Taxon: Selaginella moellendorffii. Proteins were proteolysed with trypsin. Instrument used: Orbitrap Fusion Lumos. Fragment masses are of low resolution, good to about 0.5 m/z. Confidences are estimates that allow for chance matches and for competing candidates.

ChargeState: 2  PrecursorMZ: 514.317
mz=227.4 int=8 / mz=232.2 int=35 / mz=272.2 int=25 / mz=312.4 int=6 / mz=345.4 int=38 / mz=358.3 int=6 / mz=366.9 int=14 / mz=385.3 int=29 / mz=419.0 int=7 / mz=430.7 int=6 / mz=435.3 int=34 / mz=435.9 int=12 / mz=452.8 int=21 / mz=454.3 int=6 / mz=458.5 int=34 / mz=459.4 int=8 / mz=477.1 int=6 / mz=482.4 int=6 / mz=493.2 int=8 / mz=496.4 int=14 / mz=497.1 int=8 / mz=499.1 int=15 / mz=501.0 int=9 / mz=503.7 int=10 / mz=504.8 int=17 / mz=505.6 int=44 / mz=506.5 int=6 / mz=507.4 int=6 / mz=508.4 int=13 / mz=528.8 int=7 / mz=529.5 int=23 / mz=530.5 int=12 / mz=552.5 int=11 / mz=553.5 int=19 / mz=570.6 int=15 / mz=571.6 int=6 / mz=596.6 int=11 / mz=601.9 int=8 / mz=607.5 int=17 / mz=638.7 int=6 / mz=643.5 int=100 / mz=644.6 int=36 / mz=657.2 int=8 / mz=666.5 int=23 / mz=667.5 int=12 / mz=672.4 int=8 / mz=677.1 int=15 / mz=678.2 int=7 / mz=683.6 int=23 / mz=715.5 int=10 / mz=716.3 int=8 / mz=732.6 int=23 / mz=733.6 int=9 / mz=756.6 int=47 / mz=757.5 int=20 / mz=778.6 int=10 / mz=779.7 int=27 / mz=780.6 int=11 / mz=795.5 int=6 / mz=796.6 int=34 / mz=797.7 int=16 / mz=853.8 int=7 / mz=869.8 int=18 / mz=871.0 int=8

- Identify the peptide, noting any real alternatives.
  SALLNALIGR - firm

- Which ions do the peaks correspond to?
  y2 = 232.2; b3 = 272.2; y3 = 345.4; b4 = 385.3; y8^2 = 435.3; y4 = 458.5; y4 iso1 = 459.4; b5-17 = 482.4; precursor-18^2 = 505.6; y5 = 529.5; b6-18 = 552.5; b6-17 = 553.5; b6 = 570.6; b6 iso1 = 571.6; y6 = 643.5; y6 iso1 = 644.6; b7-17 = 666.5; b7-17 iso1 = 667.5; b7 = 683.6; y7 = 756.6; y7 iso1 = 757.5; b8-18 = 778.6; b8-17 = 779.7; b8-17 iso1 = 780.6; b8 = 796.6; b8 iso1 = 797.7; y8 = 869.8; y8 iso1 = 871.0

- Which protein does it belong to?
  Mitochondrial Rho GTPase (Miro-2, D8TDD0), residues 433 to 442 (shared; other genes: 1).

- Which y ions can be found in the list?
  y2, y3, y4, y5, y6, y7 and y8.

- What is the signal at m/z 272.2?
  Ion b3 is the peak at m/z 272.2: the first 3 residues (SAL), charge 1+.